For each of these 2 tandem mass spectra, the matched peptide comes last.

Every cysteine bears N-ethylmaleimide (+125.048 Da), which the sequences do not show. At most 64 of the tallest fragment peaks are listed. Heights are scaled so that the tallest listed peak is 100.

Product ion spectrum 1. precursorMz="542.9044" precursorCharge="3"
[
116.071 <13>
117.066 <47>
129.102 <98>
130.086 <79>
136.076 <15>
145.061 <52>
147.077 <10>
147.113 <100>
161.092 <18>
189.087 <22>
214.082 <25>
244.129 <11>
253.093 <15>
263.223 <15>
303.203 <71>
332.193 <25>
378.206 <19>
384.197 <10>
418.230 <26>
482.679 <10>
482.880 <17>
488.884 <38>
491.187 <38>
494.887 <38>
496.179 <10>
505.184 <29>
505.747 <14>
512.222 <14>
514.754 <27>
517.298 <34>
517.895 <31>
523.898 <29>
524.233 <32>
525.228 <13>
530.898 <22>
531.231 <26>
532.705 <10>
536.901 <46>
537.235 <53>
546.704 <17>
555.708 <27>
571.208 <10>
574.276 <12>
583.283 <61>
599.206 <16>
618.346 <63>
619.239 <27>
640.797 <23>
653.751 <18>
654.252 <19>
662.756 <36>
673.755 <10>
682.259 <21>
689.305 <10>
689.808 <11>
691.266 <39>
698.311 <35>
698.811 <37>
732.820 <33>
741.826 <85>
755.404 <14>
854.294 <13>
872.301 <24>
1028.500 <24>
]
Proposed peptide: GSSDDHGSEHTVDGVK
Confidence in the match: 99%
Measured neutral mass: 1625.691 Da
Specificity: one end was not made by the enzyme
Explained peaks:
147.113	y1
303.203	y3
418.230	y4
517.298	y5
618.346	y6
755.404	y7
378.206	y7^2
1028.500	y10
514.754	y10^2
583.283	y11^2
640.797	y12^2
698.311	y13^2
741.826	y14^2
494.887	y14^3
523.898	y15^3
145.061	b2
599.206	b6
872.301	b9
505.184	b10^2
555.708	b11^2
662.756	b13^2
691.266	b14^2
129.102	y1-H2O
130.086	y1-NH3
505.747	y10-H2O^2
574.276	y11-H2O^2
689.305	y13-H2O^2
732.820	y14-H2O^2
214.082	b3-H2O
854.294	b9-H2O
496.179	b10-H2O^2
546.704	b11-H2O^2
653.751	b13-H2O^2
682.259	b14-H2O^2
117.066	a2
571.208	a6
536.901	p-H2O^3
537.235	p-NH3^3
253.093	int DH
524.233	y15^3 13C
654.252	b13-H2O^2 13C
689.808	y13-H2O^2 13C
698.811	y13^2 13C

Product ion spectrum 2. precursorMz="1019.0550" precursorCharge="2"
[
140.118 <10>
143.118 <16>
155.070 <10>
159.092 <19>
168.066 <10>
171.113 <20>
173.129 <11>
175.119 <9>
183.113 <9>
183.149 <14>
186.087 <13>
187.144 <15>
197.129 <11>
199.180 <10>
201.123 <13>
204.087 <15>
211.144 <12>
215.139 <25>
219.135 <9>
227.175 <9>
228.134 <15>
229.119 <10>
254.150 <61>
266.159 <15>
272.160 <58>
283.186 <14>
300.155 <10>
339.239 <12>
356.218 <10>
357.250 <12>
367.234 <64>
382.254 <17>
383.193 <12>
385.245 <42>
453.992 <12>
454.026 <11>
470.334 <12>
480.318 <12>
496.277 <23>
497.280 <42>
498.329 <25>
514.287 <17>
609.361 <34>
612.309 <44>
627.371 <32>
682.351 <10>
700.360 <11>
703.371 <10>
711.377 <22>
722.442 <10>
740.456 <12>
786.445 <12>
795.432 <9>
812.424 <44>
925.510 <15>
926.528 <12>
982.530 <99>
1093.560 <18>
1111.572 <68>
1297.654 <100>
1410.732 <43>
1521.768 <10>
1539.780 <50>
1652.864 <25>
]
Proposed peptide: GLTLIELWEGLTVDDVQK[Label:13C(6)15N(2)]
Confidence in the match: 99%
Measured neutral mass: 2036.095 Da
Explained peaks:
283.186	y2
382.254	y3
497.280	y4
612.309	y5
711.377	y6
812.424	y7
925.510	y8
982.530	y9
1111.572	y10
1297.654	y11
1410.732	y12
1539.780	y13
1652.864	y14
171.113	b2
272.160	b3
385.245	b4
498.329	b5
627.371	b6
740.456	b7
926.528	b8
266.159	y2-NH3
1093.560	y10-H2O
1521.768	y13-H2O
254.150	b3-H2O
367.234	b4-H2O
480.318	b5-H2O
609.361	b6-H2O
722.442	b7-H2O
143.118	a2
357.250	a4
470.334	a5
173.129	int TV-CO
183.113	int TV-H2O
187.144	int LT-CO
197.129	int LT-H2O
199.180	int LI-CO
201.123	int TV
215.139	int LT
227.175	int LI
228.134	int VQ
300.155	int EGL
356.218	int LIE
159.092	imm(W)

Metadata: The peptides come from proteins digested with trypsin. Recorded with HCD fragmentation (instrument: Q Exactive HF).